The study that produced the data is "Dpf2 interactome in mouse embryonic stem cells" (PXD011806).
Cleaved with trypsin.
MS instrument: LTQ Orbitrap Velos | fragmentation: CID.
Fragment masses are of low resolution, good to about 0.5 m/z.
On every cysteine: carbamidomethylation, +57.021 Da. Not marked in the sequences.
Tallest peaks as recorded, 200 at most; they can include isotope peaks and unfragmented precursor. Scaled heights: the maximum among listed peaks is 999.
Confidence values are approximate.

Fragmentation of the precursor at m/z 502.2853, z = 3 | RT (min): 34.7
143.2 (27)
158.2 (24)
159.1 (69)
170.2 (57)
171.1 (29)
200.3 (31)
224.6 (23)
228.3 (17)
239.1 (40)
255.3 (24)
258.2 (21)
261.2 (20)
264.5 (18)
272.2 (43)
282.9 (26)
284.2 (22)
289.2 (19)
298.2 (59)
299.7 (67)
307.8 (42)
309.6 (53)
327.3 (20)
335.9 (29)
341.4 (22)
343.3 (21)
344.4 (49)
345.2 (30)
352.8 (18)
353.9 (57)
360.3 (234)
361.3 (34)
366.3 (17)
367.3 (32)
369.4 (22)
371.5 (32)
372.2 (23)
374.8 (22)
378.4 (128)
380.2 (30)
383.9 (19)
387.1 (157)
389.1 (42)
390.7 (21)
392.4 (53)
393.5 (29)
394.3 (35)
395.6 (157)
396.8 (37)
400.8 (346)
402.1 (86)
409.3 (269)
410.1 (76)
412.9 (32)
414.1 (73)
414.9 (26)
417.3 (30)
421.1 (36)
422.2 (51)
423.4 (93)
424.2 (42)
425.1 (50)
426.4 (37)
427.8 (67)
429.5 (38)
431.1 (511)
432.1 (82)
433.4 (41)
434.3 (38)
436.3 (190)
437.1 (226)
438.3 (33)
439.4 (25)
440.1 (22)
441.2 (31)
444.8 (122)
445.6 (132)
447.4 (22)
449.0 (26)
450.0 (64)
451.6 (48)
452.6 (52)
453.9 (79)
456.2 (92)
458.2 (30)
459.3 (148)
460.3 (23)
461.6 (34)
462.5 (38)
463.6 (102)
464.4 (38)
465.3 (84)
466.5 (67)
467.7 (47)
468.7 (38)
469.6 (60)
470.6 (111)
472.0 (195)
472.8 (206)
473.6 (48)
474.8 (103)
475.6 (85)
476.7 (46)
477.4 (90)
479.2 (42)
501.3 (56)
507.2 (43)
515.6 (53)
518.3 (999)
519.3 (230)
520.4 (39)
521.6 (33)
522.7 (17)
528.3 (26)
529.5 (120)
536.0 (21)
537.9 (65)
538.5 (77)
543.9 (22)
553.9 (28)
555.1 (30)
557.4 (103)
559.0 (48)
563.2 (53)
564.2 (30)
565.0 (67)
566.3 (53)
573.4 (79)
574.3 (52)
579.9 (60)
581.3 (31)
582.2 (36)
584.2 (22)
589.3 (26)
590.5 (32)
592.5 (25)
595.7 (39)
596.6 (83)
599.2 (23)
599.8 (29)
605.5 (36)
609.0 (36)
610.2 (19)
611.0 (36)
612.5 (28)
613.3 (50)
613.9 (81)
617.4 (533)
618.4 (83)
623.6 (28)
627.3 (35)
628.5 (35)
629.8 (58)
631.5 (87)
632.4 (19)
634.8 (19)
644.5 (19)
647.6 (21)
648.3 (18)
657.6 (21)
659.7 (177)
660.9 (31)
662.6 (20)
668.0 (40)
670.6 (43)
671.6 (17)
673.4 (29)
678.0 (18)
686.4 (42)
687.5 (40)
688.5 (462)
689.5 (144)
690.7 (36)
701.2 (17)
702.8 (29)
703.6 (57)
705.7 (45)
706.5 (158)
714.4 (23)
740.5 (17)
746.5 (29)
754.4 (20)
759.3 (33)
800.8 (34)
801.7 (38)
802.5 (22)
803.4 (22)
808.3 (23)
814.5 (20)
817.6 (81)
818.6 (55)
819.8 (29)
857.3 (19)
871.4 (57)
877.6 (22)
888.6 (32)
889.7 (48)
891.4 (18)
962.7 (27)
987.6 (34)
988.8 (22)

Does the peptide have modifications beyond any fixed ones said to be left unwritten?
The answer is no.

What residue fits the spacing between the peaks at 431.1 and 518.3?
Taking the difference yields 87.2, in agreement with serine (S), residue mass 87.0.

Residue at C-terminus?
Arginine, written R.

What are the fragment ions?
y3 360.3
y4 431.1
y5 518.3
y6 617.4
y7 688.5
y9++ 474.8
b4 557.4
b6 817.6
b6++ 409.3
b7 888.6
b7++ 444.8
b8 987.6
y3 13C 361.3
y4 13C 432.1
y5 13C 519.3
y6 13C 618.4
y7 13C 689.5
b6 13C 818.6
b8 13C 988.8

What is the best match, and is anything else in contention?
WKKNFIAVSAANR
Estimated probability: 99%

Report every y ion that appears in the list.
y3, y4, y5, y6, y7 and y9.

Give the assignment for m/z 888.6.
The ion at m/z 888.6 is b7, corresponding to the first 7 residues (WKKNFIA), charge 1+.